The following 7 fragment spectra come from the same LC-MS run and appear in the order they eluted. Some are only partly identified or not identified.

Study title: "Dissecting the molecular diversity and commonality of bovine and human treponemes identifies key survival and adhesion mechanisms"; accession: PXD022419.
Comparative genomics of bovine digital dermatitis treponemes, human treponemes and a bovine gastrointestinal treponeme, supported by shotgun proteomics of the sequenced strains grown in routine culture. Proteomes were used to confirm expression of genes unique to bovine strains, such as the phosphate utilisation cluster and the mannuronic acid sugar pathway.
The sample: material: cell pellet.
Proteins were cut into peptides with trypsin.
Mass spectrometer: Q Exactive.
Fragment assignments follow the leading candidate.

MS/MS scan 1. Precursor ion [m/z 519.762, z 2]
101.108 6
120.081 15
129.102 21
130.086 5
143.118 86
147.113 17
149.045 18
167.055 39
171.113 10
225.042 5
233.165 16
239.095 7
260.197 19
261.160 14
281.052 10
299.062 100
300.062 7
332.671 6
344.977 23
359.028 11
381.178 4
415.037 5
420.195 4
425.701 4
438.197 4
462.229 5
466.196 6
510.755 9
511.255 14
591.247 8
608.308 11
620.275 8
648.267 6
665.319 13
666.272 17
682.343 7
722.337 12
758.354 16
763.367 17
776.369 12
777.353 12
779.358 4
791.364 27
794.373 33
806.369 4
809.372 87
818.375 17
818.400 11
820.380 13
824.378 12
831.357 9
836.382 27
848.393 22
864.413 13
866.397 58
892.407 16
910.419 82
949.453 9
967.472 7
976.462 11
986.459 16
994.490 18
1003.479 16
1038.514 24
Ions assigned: no assignments
Candidates, best first: unidentified

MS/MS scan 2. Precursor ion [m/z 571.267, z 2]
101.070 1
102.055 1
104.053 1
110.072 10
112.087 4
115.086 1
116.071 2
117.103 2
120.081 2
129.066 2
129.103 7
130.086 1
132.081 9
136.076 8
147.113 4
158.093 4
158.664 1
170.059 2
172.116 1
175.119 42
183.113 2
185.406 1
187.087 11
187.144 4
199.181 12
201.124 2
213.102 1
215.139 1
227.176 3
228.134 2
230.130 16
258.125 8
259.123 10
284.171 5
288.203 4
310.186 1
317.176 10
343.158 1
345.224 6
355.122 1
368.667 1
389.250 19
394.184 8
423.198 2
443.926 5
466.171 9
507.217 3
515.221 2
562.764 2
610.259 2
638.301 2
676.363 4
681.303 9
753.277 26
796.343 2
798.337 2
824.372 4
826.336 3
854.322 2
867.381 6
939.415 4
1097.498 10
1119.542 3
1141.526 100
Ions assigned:
y1	175.12
y2	288.20
y3	389.25
y6	676.36
b2	258.13
b4	466.17
b7	753.28
b8	854.32
y1-NH3	158.09
y7-NH3	796.34
y8-NH3	867.38
a2	230.13
a8	826.34
precursor	1141.53
imm R-NH3	112.09
Candidates, best first: {"AWADATDTIR plus a sodium ion in place of a proton (+21.982 Da), site not determined": "fairly high"}

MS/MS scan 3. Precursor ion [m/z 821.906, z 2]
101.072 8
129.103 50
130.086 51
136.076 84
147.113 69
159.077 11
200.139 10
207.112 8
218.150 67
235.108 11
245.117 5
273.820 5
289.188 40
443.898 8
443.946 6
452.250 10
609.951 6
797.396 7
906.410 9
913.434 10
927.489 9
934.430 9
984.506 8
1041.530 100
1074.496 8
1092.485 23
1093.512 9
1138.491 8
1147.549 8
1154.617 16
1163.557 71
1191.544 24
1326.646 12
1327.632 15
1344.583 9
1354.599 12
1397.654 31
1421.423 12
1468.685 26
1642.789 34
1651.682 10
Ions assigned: no assignments
Candidates, best first: unassigned

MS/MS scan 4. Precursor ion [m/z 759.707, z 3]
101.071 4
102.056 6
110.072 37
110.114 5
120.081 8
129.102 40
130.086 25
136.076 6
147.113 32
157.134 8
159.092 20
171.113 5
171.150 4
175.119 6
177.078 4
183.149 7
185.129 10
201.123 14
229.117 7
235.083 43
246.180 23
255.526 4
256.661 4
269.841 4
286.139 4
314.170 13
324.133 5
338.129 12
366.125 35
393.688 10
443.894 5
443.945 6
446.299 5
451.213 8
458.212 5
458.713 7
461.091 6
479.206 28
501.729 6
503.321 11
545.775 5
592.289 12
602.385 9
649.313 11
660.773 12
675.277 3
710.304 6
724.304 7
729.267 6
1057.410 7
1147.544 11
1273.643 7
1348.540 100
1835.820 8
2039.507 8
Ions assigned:
y1	147.11
y2	246.18
y4	446.30
y5	503.32
y6	602.39
b2	235.08
b3	366.13
b4	479.21
b5	592.29
b6	649.31
b7^2+	393.69
b8^2+	458.21
b9^2+	501.73
b12	1348.54
b13^2+	724.30
y1-H2O	129.10
y1-NH3	130.09
a3	338.13
a4	451.21
internal LG	171.11
internal SL	201.12
internal EV	229.12
internal GEV	286.14
internal GHE	324.13
imm E	102.06
imm H	110.07
Candidates, best first: {"HN(-17.03)MILGHESC(+57.02)GEVVEVGSLVK": "medium"}

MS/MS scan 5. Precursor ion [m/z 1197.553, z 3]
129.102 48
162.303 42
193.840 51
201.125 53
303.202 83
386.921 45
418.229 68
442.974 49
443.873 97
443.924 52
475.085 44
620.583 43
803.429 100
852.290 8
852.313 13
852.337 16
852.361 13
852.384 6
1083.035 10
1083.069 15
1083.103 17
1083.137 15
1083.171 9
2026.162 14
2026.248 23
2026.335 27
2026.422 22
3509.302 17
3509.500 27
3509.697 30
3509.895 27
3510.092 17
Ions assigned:
y3	303.20
y4	418.23
y8	803.43
b8	852.34
y1-H2O	129.10
Candidates, best first: {"SSSDKMSEIGSDLSSNMSETASSIN(+0.98)QISANIDGVK": "very low", "SSSDKMSEIGSDLSSNMSETASSINQISANIDGVK via the M+1 peak": "very low", "SSSDKMSEIGSDLSSN(+0.98)MSETASSINQISANIDGVK": "very low"}

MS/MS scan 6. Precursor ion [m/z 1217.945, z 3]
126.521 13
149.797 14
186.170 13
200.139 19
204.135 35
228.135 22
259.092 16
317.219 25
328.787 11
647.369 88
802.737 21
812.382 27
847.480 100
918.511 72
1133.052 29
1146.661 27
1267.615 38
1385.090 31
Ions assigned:
y2	204.14
y3	317.22
y6	647.37
y8	847.48
y9	918.51
b2	228.14
b8-NH3	812.38
b13-H2O	1267.62
a2	200.14
internal EE	259.09
Candidates, best first: {"NLNGSIETQAASVAQSSSSVEEM(+15.99)VANIASITQTLGK": "low"}

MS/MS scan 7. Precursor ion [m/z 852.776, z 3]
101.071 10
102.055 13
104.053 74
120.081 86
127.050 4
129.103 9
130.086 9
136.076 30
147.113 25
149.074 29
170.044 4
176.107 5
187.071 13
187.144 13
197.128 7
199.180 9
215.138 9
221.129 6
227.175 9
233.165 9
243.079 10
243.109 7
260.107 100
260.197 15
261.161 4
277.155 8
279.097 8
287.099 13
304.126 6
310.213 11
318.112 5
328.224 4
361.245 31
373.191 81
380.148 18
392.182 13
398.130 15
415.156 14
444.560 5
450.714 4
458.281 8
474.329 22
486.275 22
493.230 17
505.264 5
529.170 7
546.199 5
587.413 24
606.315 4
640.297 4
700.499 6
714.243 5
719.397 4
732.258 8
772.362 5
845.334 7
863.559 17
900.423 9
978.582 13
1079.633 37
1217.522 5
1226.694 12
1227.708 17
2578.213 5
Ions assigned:
y1	147.11
y2	260.20
y3	361.25
y4	474.33
y5	587.41
y6	700.50
y7	863.56
y8	978.58
y9	1079.63
y10	1226.69
b2	260.11
b3	373.19
b4	486.28
b7	772.36
b8	900.42
b11	1217.52
y1-H2O	129.10
y1-NH3	130.09
b2-NH3	243.08
a4	458.28
internal GE	187.07
internal LT-CO	187.14
internal LT-H2O	197.13
internal LI-CO	199.18
internal LT	215.14
internal LI	227.18
internal LF-CO	233.17
internal NQ	243.11
internal LF	261.16
internal YI	277.16
internal DY	279.10
internal N(+0.98)GN	287.10
internal LLT-H2O	310.21
internal MGE	318.11
internal LLT	328.22
internal TDY	380.15
internal DYI	392.18
internal N(+0.98)GNQ	415.16
internal TDYI	493.23
internal DYIL	505.26
imm Q	101.07
imm E	102.06
imm M	104.05
imm F	120.08
imm Y	136.08
y10 M+1	1227.71
Candidates, best first: {"MQLIN(+0.98)GNQMGELFTDYILLTLK": "medium", "MQLINGN(+0.98)QMGELFTDYILLTLK": "very low"}